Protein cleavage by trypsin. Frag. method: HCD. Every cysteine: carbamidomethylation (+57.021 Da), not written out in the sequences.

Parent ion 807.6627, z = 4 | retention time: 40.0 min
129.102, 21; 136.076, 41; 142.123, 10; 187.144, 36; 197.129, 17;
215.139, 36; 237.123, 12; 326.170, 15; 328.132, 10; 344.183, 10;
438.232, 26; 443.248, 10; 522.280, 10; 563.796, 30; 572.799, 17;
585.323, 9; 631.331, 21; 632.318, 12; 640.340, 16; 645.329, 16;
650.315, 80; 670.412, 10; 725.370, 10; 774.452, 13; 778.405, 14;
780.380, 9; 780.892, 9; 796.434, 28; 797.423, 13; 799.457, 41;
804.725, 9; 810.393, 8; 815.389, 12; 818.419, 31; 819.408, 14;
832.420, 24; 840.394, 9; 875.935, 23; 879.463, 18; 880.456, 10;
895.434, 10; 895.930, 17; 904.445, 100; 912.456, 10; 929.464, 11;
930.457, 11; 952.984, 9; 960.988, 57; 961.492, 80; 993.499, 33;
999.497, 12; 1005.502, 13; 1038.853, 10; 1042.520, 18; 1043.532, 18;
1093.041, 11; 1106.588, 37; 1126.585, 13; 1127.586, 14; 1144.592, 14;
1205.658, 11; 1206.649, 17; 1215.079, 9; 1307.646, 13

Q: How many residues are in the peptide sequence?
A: 28 residues in total.

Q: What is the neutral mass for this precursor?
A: Mass (neutral) 3226.622 Da, computed as (m/z − 1.00728) × 4.

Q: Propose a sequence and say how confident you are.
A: ITEVKVEPM(ox)TYLGSSQNEVLNTKPDYQK (prob. 99%)

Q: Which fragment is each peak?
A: 438.232: y3; 650.315: y5; 778.405: y6; 879.463: y7; 993.499: y8; 1106.588: y9; 1205.658: y10; 832.420: y14²⁺; 875.935: y15²⁺; 904.445: y16²⁺; 960.988: y17²⁺; 1042.520: y18²⁺; 1093.041: y19²⁺; 1215.079: y21²⁺; 810.393: y21³⁺; 1038.853: y27³⁺; 215.139: b2; 344.183: b3; 443.248: b4; 670.412: b6; 799.457: b7; 1043.532: b9; 522.280: b9²⁺; 1144.592: b10; 572.799: b10²⁺; 1307.646: b11; 129.102: y1-H2O; 780.380: y13-NH3²⁺; 895.434: y16-H2O²⁺; 895.930: y16-NH3²⁺; 197.129: b2-H2O; 326.170: b3-H2O; 1126.585: b10-H2O; 563.796: b10-H2O²⁺; 645.329: b11-H2O²⁺; 187.144: a2; 136.076: imm. Y; 961.492: y17²⁺ 13C; 1127.586: b10-H2O 13C

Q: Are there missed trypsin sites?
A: 1: after K5.

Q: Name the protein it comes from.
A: Kinetochore-associated protein DSN1 homolog (DSN1, Q9H410), residues 249 to 276.

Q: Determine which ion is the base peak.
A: m/z 904.445 is identified as y16²⁺, representing the last 16 residues (GSSQNEVLNTKPDYQK), charge 2+.

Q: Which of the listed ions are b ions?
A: b2, b3, b4, b6, b7, b9, b10 and b11.